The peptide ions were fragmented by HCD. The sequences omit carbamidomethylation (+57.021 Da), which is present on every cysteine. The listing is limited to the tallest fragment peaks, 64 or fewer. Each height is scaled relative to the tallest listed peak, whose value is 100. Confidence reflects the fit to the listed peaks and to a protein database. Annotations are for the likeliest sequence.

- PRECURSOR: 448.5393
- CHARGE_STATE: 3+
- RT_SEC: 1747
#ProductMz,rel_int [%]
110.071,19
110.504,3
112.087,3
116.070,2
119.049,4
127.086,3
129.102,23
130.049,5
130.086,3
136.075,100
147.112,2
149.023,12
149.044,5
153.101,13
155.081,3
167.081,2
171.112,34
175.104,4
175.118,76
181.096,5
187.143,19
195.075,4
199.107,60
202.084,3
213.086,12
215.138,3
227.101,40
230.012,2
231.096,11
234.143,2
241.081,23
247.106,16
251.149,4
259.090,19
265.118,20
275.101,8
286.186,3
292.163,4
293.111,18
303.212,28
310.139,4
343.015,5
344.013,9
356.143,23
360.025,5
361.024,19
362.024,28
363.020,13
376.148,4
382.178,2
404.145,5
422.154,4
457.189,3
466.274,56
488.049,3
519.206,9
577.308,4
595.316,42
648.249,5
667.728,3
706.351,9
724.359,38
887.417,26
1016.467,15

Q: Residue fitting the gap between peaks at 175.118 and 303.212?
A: Observed 128.094, residue mass 128.095, matched to lysine (K).

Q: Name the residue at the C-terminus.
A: Arginine, written R.

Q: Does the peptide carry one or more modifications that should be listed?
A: No modifications to list.

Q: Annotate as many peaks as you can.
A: imm(R-NH3) 112.09; imm(Y) 136.08; a2+ 171.11; y1+ 175.12; b2-H2O+ 181.10; b2+ 199.11; int. PE 227.10; int. EE-CO 231.10; int. EE-H2O 241.08; int. EE 259.09; int. EY-CO 265.12; int. EY-H2O 275.10; y2-NH3+ 286.19; int. YK 292.16; int. EY 293.11; y2+ 303.21; b3-H2O+ 310.14; int. PEE 356.14; int. EEY-H2O 404.15; int. EEY 422.15; b4+ 457.19; y3+ 466.27; int. PEEY 519.21; y4-H2O+ 577.31; y4+ 595.32; int. PEEYE 648.25; y5-H2O+ 706.35; y5+ 724.36; y6+ 887.42; y7+ 1016.47

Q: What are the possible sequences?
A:
* TPEEYEEYKR, 99%

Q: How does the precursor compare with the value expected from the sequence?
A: Calculation gives m/z 448.5420, hence an error of -6.0 ppm.

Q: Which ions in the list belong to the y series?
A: y1, y2, y3, y4, y5, y6 and y7.